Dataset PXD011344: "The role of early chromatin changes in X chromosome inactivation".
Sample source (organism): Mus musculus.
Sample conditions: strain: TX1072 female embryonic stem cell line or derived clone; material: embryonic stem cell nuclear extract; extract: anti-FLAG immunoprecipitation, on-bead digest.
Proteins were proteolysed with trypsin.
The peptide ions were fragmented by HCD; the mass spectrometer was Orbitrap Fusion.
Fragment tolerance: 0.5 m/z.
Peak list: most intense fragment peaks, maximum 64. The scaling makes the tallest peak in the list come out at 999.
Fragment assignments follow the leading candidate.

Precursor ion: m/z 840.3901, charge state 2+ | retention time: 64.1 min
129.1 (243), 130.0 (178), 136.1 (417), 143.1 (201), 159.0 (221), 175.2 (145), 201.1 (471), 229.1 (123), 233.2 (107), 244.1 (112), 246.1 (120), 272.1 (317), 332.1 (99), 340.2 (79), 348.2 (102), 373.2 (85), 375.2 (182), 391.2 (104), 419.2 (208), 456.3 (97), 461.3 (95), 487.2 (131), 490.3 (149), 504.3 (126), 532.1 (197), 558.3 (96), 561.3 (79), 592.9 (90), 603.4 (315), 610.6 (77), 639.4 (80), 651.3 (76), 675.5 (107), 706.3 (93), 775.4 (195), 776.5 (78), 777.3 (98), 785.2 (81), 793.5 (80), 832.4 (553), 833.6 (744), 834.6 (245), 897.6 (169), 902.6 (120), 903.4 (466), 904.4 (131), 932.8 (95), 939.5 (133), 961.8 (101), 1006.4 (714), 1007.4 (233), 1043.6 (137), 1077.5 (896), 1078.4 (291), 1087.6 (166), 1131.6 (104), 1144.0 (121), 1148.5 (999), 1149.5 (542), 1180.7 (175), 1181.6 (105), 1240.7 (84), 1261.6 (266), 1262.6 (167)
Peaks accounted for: 175.2 [y1 +R], 246.1 [y2 +A], 375.2 [y3 +E], 490.3 [y4 +D], 775.4 [y7 +GDL], 832.4 [y8 +G], 903.4 [y9 +A], 1006.4 [y10 +C], 1077.5 [y11 +A], 1148.5 [y12 +A], 1261.6 [y13 +L], 143.1 [b2 +AA], 272.1 [b3 +E], 419.2 [b4 +F], 777.3 [b8], 229.1 [y2-17], 244.1 [a3], 391.2 [a4], 504.3 [a5], 603.4 [y5 or b6], 776.5 [y7 13C], 904.4 [y9 13C], 1007.4 [y10 13C], 1078.4 [y11 13C], 1149.5 [y12 13C], 1262.6 [y13 13C]
Proposed peptides: {"AAEFLAACAGGDLDEAR": "near certain, 99%"}
PTMs: none
Theoretical neutral mass: 1678.7621 Da
Mass error: +2.1 ppm
Matched intensity: 57%
Cleavages seen: 13 of 16
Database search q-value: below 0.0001
Species: Mus musculus
Neutral mass: 1678.766 Da
Residues whose order the peaks leave open: G11-L13